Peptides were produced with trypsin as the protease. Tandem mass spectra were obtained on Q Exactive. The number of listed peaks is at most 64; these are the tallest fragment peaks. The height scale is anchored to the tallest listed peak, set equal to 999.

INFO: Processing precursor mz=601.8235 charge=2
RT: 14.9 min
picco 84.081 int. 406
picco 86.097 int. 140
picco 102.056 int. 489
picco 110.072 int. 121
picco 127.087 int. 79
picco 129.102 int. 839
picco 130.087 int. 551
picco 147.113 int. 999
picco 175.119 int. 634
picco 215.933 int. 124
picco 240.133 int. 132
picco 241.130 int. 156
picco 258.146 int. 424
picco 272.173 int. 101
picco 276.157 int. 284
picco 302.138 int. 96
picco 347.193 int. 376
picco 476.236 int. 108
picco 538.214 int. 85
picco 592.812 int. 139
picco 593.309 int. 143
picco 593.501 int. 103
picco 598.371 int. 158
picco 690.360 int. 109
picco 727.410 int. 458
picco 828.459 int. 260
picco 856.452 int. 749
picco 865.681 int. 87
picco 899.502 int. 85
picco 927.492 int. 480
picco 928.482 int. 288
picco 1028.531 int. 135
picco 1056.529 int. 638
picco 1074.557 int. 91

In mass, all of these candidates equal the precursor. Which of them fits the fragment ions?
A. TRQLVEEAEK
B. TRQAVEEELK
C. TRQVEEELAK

Candidate A.

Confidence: 0.99
Fragment matches:
mz,ion
84.081,Imm-K-NH3
86.097,Imm-L/I
102.056,Imm-E
129.102,y1-H2O
130.087,y1-NH3
147.113,y1
241.130,b2-NH3
258.146,y2-H2O
276.157,y2
347.193,y3
476.236,y4
592.812,precursor-H2O++
593.309,precursor-NH3++
598.371,b5
727.410,b6
828.459,a7
856.452,b7
899.502,a8
927.492,b8
1056.529,b9